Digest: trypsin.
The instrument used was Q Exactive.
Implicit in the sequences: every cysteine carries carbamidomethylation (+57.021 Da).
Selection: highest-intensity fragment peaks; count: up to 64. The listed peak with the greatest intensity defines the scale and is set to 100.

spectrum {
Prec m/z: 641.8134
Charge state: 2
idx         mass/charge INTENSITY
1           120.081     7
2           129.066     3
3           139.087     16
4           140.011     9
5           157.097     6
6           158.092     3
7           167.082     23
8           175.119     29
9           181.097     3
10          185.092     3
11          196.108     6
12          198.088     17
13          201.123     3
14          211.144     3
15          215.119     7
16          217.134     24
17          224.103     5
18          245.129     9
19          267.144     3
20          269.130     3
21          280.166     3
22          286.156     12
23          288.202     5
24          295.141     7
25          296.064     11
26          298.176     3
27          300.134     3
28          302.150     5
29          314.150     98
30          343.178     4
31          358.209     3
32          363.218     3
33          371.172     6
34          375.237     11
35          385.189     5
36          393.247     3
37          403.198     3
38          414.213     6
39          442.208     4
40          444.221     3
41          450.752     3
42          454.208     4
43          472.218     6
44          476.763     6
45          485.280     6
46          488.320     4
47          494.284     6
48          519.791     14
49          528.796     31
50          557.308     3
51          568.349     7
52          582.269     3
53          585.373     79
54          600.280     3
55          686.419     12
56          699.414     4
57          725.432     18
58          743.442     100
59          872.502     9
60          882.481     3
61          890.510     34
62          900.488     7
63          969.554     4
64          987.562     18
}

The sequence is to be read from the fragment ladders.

For the precursor at m/z 641.8134 in charge state 2+, the neutral mass is 1281.612 Da.

y ladder (C-terminus first), start = water + proton (19.018):
y1 175.119: +156.101 = R
y2 288.202: +113.083 = L/I
y3 375.237: +87.035 = S
y4 488.320: +113.083 = L/I
y5 585.373: +97.053 = P
y6 686.419: +101.046 = T
y7 743.442: +57.023 = G
y8 890.510: +147.068 = F
y9 987.562: +97.052 = P
What is left from the last y ion to MH+: 295.06 = residues left unassigned

b-ion ladder, read starting at the N-terminus, from a single proton (1.007):
b(n) 129.066: +128.059 = a gap consistent with Q, or A + G
b(n) 296.064: +166.998 = S(+79.97)

Result: [gap 128.059]S[Phospho]PFGTPLSLR, incomplete where a mass is shown. Any L could be I.

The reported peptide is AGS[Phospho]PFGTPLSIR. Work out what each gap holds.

Gap 128.059 -> AG (128.059)
Its calculated mass is 1281.612 Da, and the precursor gives 1281.612.

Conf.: 99%
Fragment ions: imm(F) 120.081, b2 129.066, y1-NH3 158.092, y1 175.119, b3-H3PO4 198.088, int. LS 201.123, int. PL 211.144, int. PF-CO 217.134, int. PF 245.129, int. PLS-H2O 280.166, y2 288.202, b4-H3PO4 295.141, b3 296.064, int. PLS 298.176, int. PFG 302.150, y3-NH3 358.209, y7-H2O^2 363.218, y3 375.237, int. PFGT 403.198, b5-H3PO4 442.208, y9-H2O^2 485.280, y4 488.320, y9^2 494.284, y10-H3PO4^2 528.796, y11-H3PO4^2 557.308, y5-NH3 568.349, y5 585.373, b7-H3PO4 600.280, y6 686.419, y7-H2O 725.432, y7 743.442, y8-H2O 872.502, y8 890.510, y9-H2O 969.554, y9 987.562